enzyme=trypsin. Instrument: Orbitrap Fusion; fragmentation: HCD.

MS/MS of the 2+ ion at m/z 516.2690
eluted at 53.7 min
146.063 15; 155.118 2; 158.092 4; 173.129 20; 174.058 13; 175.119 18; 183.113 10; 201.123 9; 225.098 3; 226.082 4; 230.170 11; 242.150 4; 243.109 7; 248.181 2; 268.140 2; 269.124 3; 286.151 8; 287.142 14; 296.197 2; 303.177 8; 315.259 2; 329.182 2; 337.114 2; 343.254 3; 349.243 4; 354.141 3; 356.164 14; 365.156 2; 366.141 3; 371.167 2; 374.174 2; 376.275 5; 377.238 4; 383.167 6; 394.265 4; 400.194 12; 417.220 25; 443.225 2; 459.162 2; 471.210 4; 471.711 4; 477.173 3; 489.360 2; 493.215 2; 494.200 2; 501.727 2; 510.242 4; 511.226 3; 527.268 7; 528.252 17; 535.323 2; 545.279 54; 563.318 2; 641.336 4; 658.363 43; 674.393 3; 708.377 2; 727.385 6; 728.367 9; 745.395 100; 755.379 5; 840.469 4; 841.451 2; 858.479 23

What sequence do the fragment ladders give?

The precursor at m/z 516.2690 with charge 2+ has a neutral mass of 1030.523 Da.

y series, read from the C-terminus, starting from water plus a proton (19.018):
y1 175.119: +156.101 = R
y2 303.177: +128.058 = Q
y3 417.220: +114.043 = N
y4 545.279: +128.059 = Q
y5 658.363: +113.084 = L/I
y6 745.395: +87.032 = S
y7 858.479: +113.084 = L/I
From the last y ion up to MH+: 173.05 = M with the terminal +42.01

b series, N-terminal end first, starting from the mass of a proton (1.007):
b1 174.058: +173.051 = M with the terminal +42.01
b2 287.142: +113.084 = L/I
b3 374.174: +87.032 = S

The match is [Acetyl]-MLSLQNQR (calculated mass 1030.523 Da). Note that the steps do not separate L from I.

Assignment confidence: 99%
Peak identities: 745.395 [y6] | 545.279 [y4] | 658.363 [y5] | 417.220 [y3] | 858.479 [y7] | 173.129 [int. LS-CO] | 175.119 [y1] | 528.252 [y4-NH3] | 146.063 [a1] | 287.142 [b2] | 356.164 [b3-H2O] | 174.058 [b1] | 400.194 [y3-NH3] | 183.113 [int. LS-H2O] | 201.123 [int. LS] | 728.367 [y6-NH3] | 286.151 [y2-NH3] | 303.177 [y2] | 527.268 [y4-H2O] | 243.109 [int. QN] | 727.385 [y6-H2O] | 242.150 [int. LQ] | 158.092 [y1-NH3] | 641.336 [y5-NH3] | 840.469 [y7-H2O] | 374.174 [b3] | 329.182 [int. SLQ] | 841.451 [y7-NH3] | 371.167 [int. QNQ] | 443.225 [int. SLQN]